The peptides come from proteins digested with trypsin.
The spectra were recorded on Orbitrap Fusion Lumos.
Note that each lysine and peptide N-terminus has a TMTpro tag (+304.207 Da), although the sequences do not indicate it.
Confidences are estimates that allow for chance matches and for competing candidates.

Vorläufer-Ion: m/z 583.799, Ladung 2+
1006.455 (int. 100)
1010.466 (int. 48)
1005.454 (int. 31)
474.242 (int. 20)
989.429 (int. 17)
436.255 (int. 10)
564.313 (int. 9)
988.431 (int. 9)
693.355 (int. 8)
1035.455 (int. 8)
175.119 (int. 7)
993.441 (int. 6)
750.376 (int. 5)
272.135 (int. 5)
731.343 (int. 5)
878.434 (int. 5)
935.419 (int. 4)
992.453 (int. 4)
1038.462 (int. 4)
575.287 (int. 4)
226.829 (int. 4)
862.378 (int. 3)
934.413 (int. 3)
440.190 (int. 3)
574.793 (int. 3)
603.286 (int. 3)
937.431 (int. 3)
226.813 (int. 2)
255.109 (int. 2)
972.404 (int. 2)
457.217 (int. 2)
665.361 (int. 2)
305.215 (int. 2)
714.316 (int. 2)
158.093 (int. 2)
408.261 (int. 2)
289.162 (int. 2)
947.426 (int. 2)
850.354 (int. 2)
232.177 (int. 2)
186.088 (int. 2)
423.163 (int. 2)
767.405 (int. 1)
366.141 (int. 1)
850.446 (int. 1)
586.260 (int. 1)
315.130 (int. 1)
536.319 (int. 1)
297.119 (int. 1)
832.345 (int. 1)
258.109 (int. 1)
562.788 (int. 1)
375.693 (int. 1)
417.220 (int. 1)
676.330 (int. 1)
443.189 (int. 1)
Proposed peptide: MQEGQNR
Confidence: high, 99%
PTMs: only the fixed ones; Formula: C40[13C]7H80N14[15N]2O16S; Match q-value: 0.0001; Measured neutral mass: 1165.583 Da; Order taken from the database: none
Peak annotations: y_1 175.119; y_2 289.162; y_3 417.220; y_4 474.242; y_5 603.286; y_6 731.343; b_1 436.255; b_2 564.313; b_3 693.355; b_4 750.376; b_5 878.434; y_1-NH3 158.093; y_2-NH3 272.135; y_4-NH3 457.217; y_5-NH3 586.260; y_6-NH3 714.316; b_3-NH3 676.330; a_1 408.261; a_2 536.319; a_3 665.361; a_5 850.446; precursor-H2O++ 574.793; precursor-NH3++ 575.287; internal-QEG-H2O 297.119; internal-QEG 315.130; internal-QEGQ 443.189; tag ion 305.215